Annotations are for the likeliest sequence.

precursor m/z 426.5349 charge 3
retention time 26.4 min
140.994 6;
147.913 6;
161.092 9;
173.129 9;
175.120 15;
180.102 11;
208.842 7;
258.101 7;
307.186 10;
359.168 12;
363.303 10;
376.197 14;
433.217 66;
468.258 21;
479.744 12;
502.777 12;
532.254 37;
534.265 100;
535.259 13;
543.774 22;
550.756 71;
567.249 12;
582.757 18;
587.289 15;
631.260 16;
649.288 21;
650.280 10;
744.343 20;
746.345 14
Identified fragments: {"y1": 175.120, "y3-NH3": 359.168, "y3": 376.197, "y4": 433.217, "b4-CH4SO": 468.258, "b4": 532.254, "y5": 534.265, "y10-CH4SO++": 550.756, "y10++": 582.757, "y6": 649.288, "b6": 744.343, "y7": 746.345}
First choice: IM[+15.9949]RDPDTGNSR [confident]
Mods: oxidation on M2
Elemental formula: C49H84N18O20S
Calculated monoisotopic mass: 1276.5830 Da
Mass error: -0.1 ppm
Bond coverage: 7 of 10
Measured neutral mass: 1276.583 Da
Order taken from the database: M2-D4, N9-S10

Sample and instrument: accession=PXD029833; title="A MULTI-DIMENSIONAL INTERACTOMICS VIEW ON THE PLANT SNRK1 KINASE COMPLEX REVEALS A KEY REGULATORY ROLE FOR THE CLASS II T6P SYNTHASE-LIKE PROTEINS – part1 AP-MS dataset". The origin of the sample is Arabidopsis thaliana. The digest was prepared with trypsin.